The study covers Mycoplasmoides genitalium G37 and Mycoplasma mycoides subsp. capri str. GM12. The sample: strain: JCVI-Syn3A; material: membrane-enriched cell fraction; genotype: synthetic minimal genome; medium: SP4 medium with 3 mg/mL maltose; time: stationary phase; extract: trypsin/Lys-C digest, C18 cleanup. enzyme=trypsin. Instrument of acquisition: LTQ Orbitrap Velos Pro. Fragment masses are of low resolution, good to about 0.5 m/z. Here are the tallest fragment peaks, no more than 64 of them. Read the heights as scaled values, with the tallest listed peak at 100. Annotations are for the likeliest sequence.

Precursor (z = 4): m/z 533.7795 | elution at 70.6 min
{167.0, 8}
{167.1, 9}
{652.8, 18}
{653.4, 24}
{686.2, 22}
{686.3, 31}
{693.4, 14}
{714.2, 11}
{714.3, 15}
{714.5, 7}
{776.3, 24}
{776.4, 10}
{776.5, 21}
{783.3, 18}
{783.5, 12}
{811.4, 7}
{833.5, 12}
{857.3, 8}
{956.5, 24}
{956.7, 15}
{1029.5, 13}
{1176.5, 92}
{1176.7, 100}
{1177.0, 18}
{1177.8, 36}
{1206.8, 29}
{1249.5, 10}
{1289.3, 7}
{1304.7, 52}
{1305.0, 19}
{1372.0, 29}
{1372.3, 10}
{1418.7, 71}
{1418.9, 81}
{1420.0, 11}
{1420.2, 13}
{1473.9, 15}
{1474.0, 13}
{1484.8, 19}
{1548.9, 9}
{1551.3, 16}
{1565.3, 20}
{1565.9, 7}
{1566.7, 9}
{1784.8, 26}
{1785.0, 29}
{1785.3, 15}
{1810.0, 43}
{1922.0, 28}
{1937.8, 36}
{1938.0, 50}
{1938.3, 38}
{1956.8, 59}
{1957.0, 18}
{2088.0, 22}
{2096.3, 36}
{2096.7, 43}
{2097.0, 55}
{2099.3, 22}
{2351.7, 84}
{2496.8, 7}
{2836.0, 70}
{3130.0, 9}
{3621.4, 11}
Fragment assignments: 167.1 [a1]; 652.8 [y9^2]; 714.3 [b5]; 783.3 [y11^2]; 811.4 [b6-NH3]; 857.3 [y6]; 956.5 [b7]; 1176.7 [y8]; 1304.7 [y9]; 1418.9 [y10]; 1420.0 [y10 iso1]; 1548.9 [y11-NH3]; 1565.9 [y11]; 1810.0 [y13]; 1938.0 [y14]
Candidate: (+57.02)-HKPFFNKYRPQFYFR, 65% or H(+57.02)KPFFNKYRPQFYFR, 15% or something else, 20%
Protein match: Elongation factor Tu (tuf, Q6MU81)